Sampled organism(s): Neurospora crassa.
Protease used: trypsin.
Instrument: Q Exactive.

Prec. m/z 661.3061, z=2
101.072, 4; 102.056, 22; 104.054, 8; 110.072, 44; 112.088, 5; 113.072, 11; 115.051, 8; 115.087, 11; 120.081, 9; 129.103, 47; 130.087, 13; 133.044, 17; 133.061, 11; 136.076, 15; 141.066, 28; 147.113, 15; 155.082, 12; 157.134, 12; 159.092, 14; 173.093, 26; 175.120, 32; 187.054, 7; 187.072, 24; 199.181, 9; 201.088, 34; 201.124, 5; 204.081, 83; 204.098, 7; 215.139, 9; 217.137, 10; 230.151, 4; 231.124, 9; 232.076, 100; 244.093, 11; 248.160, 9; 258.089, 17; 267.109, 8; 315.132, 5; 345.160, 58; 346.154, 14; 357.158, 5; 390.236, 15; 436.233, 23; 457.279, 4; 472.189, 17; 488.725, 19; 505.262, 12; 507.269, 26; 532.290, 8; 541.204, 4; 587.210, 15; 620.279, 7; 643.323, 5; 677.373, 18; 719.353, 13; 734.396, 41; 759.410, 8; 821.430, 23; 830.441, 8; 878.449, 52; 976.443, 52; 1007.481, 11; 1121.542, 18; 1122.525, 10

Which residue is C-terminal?
Arginine, symbol R.

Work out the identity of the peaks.
175.120 (y1 +R), 436.233 (y4 +GGF), 507.269 (y5 +A), 677.373 (y7 +GL), 734.396 (y8 +G), 821.430 (y9 +S), 878.449 (y10 +G), 1007.481 (y11 +E), 1121.542 (y13 +GG), 201.088 (b2 +AE), 315.132 (b4 +GG), 173.093 (a2), 244.093 (internal EGG), 102.056 (imm(E)), 112.088 (imm(R-NH3)), 120.081 (imm(F))

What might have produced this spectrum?
AEGGEGSGGLAGGFR
Confidence: fairly confident